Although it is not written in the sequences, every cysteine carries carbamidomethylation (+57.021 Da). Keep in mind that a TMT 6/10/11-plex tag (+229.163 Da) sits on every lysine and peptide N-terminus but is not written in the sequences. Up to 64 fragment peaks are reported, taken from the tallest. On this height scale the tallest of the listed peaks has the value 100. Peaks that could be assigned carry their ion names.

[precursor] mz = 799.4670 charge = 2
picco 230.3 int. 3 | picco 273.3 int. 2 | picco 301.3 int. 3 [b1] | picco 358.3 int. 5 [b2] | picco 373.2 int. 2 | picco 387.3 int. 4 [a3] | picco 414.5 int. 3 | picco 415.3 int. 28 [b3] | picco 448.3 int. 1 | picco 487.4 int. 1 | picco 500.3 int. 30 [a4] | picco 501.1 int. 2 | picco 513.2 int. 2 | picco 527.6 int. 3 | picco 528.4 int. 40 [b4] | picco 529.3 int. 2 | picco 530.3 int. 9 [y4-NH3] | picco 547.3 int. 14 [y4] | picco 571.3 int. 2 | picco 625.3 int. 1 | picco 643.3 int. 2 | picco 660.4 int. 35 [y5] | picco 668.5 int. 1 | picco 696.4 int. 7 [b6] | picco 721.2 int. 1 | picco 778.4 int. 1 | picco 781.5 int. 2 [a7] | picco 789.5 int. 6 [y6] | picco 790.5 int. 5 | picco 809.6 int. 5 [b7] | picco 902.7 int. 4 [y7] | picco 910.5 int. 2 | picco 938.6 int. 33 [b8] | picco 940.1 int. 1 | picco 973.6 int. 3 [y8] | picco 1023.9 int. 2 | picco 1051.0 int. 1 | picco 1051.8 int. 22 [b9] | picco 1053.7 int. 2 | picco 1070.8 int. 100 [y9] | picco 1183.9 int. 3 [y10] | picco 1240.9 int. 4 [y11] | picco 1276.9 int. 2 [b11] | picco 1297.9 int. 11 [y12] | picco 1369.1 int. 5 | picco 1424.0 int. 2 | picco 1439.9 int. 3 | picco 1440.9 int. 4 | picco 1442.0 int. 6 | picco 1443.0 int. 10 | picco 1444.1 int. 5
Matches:
* AGGIPAIEIPQFR - almost certain, 99%
Elemental formula: C71[13C]4H121N18[15N]O19
Protein match: dihydropyrimidine dehydrogenase (NADP(+)) (PAPYR_2780, A0ABQ8UP25)
Location: 218-230
Observed mass: 1596.919 Da
Order taken from the database: P10-Q11, F12-R13

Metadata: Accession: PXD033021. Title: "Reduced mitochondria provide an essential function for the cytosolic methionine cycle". The sample is from Paratrimastix pyriformis. Conditions of this sample: material: cells; tmt channels: differential centrifugation subcellular fractions (LOPIT). Proteolysis was carried out with trypsin. Run on Orbitrap Fusion, fragmented with CID. Fragments were measured at unit resolution, so match them within 0.5 m/z.